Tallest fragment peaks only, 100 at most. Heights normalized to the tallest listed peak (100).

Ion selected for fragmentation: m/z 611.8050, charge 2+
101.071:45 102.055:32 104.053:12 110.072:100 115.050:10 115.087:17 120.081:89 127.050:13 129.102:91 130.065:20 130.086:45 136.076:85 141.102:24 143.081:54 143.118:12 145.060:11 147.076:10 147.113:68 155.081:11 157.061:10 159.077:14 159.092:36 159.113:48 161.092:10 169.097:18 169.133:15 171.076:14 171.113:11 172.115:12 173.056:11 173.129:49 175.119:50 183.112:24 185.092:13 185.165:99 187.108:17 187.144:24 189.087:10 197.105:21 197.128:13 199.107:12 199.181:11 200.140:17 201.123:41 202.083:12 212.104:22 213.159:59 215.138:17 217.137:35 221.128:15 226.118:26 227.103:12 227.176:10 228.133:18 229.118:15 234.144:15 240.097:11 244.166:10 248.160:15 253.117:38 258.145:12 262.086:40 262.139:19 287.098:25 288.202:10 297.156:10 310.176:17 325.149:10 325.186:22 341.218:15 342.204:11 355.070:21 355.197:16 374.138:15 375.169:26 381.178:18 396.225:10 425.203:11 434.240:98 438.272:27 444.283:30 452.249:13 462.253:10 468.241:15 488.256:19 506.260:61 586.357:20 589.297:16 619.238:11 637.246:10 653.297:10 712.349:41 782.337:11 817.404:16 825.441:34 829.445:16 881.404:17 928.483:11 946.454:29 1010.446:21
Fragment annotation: 147.113 = y1; 262.139 = y2; 506.260 = y4; 653.297 = y5; 782.337 = y6; 881.404 = y7; 1010.446 = y8; 213.159 = b2; 342.204 = b3; 129.102 = y1-H2O; 130.086 = y1-NH3; 589.297 = y5-CH4SO; 817.404 = y7-CH4SO; 946.454 = y8-CH4SO; 185.165 = a2; 374.138 = internal-EM(+15.99)P; 102.055 = imm E; 104.053 = imm M; 120.081 = imm F
Match: IVEVEM(+15.99)PFDK - 0.99
Calculated monoisotopic mass: 1221.5951 Da
Mass error: +0.3 ppm
Bond coverage: 7 of 9
Species: Drosophila melanogaster
Peptide ends: one end was not made by the enzyme

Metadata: The sample was prepared from Drosophila melanogaster. The enzyme used for digestion was trypsin. Acquired on Q Exactive with HCD.